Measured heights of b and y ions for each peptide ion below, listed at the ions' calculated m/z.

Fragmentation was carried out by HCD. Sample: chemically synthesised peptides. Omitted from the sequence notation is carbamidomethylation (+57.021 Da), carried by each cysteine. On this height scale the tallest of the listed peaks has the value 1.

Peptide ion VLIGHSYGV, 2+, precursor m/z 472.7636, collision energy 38
[118.086, 0.494] y1
[175.108, 0.471] y2
[213.160, 1.000] b2
[338.171, 0.069] y3
[425.203, 0.103] y4
[520.324, 0.080] b5
[562.262, 0.621] y5
[607.356, 0.092] b6
[619.283, 0.736] y6
[732.367, 0.621] y7
[827.441, 0.138] b8
[845.452, 0.149] y8

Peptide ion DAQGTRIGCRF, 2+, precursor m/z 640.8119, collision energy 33
[187.071, 0.107] b2
[539.240, 0.107] y4
[558.272, 0.143] b10^2+
[583.298, 1.000] y10^2+
[629.300, 0.036] b6
[652.324, 0.071] y5

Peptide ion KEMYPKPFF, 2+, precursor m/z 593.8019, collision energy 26
[166.086, 0.179] y1
[258.145, 0.179] b2
[313.155, 0.167] y2
[410.207, 1.000] y3
[437.728, 0.155] b7^2+
[511.262, 0.678] b8^2+
[538.302, 0.107] y4
[552.249, 0.572] b4
[635.355, 0.810] y5
[649.301, 0.083] b5
[777.396, 0.500] b6
[798.419, 0.262] y6
[874.449, 0.036] b7
[929.459, 0.452] y7
[1021.518, 0.060] b8
[1058.502, 0.476] y8

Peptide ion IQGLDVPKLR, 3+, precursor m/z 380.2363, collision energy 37
[175.119, 0.240] y1
[242.150, 0.030] b2
[257.179, 0.170] y4^2+
[288.203, 0.090] y2
[299.171, 0.030] b3
[306.713, 0.020] y5^2+
[416.298, 0.120] y3
[513.351, 1.000] y4
[612.419, 0.270] y5
[727.446, 0.180] y6
[840.530, 0.020] y7
[897.552, 0.030] y8